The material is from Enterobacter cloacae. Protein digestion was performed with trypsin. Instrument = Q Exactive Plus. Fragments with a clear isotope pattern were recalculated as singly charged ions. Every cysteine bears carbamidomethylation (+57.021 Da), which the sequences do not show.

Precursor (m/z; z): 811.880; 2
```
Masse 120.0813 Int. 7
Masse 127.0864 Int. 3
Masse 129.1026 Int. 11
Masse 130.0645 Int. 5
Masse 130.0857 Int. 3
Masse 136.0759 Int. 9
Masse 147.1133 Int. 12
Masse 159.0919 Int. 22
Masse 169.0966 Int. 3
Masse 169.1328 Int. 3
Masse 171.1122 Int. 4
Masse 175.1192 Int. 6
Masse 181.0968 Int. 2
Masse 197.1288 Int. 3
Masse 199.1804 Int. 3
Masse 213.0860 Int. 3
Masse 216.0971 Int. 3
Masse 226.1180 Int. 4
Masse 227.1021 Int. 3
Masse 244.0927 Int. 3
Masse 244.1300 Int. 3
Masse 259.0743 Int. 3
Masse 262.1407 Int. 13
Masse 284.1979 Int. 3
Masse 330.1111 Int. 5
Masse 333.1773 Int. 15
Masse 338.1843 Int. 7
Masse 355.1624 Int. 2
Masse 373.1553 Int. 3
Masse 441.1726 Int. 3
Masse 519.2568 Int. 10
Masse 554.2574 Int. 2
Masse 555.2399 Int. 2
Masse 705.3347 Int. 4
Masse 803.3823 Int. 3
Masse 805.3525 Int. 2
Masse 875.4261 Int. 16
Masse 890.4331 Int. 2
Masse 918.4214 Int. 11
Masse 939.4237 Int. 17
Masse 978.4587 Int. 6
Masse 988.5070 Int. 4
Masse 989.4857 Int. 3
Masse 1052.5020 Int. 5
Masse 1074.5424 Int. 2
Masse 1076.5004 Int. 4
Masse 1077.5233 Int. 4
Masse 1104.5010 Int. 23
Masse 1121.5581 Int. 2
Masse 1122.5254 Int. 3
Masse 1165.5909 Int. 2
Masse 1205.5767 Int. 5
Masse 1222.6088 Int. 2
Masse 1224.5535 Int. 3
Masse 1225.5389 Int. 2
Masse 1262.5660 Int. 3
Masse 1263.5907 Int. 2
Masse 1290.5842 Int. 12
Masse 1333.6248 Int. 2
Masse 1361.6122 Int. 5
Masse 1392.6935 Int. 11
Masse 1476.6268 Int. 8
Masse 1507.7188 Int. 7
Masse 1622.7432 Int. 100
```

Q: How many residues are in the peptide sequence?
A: Number of residues: 13.

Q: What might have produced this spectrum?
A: DDTTRDTLWWADK, fairly confident, 90%

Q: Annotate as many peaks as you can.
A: 1622.7432 p | 1104.5010 b9 | 159.0919 imm. W | 333.1773 y3 | 262.1407 y2 | 147.1133 y1 | 1290.5842 b10 | 918.4214 b8 | 129.1026 y1-H2O | 1392.6935 y11 | 519.2568 y4 | 1476.6268 b12 | 1507.7188 y12 | 1361.6122 b11 | 1076.5004 a9 | 705.3347 y5 | 244.1300 y2-H2O | 130.0857 y1-NH3 | 1333.6248 a11

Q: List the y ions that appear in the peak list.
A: y1, y2, y3, y4, y5, y11 and y12.

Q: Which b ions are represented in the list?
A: b8, b9, b10, b11 and b12.

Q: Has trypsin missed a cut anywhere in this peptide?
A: 1, after R5.

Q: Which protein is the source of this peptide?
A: Phosphoenolpyruvate carboxykinase (ATP) (pckA, A0A330GI26), residues 74 to 86.